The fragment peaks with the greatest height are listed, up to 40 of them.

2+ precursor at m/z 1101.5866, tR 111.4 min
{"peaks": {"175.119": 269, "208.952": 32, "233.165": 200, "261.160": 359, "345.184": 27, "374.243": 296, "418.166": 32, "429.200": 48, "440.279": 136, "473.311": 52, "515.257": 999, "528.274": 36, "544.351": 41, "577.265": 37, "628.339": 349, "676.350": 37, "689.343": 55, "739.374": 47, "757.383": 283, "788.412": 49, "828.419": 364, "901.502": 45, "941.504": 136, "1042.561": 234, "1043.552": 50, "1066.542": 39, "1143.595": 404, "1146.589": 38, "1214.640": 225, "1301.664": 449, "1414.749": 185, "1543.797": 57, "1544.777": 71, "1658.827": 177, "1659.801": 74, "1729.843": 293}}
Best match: FILVADELSATTLAELPQDR [near certain, 99%]
Calculated monoisotopic mass: 2201.1580 Da | Error: +0.3 ppm | Explained intensity: 89% | Bond coverage: 16 of 19 | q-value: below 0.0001 | Observed mass: 2201.159 Da
Assigned peaks: {"y1": 175.119, "y4": 515.257, "y5": 628.339, "y6": 757.383, "y7": 828.419, "y8": 941.504, "y9": 1042.561, "y10": 1143.595, "y11": 1214.640, "y12": 1301.664, "y13": 1414.749, "y14": 1543.797, "y15": 1658.827, "y16": 1729.843, "b2": 261.160, "b3": 374.243, "b4": 473.311, "b5": 544.351, "b7": 788.412, "b8": 901.502, "y6-H2O": 739.374, "a2": 233.165, "internal ADEL": 429.200}

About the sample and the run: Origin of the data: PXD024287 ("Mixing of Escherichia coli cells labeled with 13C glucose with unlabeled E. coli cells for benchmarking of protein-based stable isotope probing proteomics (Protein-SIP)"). The sample material stems from Escherichia coli. The sample: strain: K-12; material: cell pellet; medium: M9 minimal medium with glucose. Digestion enzyme: trypsin. Instrument: Q Exactive Plus, HCD.